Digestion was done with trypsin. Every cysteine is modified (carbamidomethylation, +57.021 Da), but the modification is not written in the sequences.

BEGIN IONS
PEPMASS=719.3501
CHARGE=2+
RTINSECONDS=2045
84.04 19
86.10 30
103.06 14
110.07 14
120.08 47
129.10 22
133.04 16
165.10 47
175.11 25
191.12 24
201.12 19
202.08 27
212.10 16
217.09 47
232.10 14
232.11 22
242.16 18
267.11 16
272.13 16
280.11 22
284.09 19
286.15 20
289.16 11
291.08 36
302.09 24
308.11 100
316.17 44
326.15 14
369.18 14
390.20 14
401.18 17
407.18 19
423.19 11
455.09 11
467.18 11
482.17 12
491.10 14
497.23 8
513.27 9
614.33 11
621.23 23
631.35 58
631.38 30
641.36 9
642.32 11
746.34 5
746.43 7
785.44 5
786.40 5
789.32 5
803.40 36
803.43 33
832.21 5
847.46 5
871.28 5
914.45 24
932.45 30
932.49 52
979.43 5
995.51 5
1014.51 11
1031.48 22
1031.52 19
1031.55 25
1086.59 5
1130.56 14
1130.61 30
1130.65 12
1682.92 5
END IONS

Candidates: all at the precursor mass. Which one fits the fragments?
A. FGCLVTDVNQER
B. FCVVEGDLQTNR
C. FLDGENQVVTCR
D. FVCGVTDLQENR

Best fit: B
Per candidate, the matched b and y ions number 1 for A, 10 for B, 1 for C and 4 for D.

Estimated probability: 0.99
Ions assigned: 86.10 imm(L/I), 120.08 a1, 133.04 imm(C(cam)), 175.11 y1, 272.13 y2-NH3, 280.11 a2, 284.09 int. EGD-H2O, 289.16 y2, 302.09 int. EGD, 308.11 b2, 390.20 y3, 407.18 b3, 614.33 y5-NH3, 631.35 y5, 786.40 y7-NH3, 789.32 b7-H2O, 803.40 y7, 914.45 y8-H2O, 932.45 y8, 1014.51 y9-NH3, 1031.48 b9-NH3, 1031.52 y9, 1130.56 y10